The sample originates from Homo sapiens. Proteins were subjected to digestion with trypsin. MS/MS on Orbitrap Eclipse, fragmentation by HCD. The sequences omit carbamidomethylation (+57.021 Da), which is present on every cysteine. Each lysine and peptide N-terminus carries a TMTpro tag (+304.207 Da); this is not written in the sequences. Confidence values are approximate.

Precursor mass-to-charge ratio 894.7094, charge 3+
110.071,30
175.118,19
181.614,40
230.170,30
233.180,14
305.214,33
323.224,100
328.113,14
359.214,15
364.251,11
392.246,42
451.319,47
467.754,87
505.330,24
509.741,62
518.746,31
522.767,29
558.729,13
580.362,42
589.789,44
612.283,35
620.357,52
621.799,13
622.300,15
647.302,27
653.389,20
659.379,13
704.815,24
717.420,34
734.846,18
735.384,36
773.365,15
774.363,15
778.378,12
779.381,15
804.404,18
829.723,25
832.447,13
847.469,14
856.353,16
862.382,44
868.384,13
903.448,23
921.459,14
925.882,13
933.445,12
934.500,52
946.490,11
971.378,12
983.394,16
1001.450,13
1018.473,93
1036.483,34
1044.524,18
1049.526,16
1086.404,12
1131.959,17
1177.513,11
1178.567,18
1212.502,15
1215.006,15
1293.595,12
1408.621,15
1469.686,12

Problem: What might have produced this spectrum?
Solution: {"RES[+79.9663]EDDPES[+79.9663]EPDDHEK": "99%"}

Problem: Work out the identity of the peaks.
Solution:
451.319 y1
580.362 y2
717.420 y3
359.214 y3(2+)
832.447 y4
1044.524 y6
522.767 y6(2+)
558.729 b6(2+)
621.799 y8-H3PO4(2+)
734.846 y10-H3PO4(2+)
659.379 b3-H3PO4
868.384 b4-H2O
903.448 b5-H3PO4
1018.473 b6-H3PO4
509.741 b6-H3PO4(2+)
328.113 int. DDP
110.071 imm H
305.214 cleaved tag
622.300 y8-H3PO4(2+)+i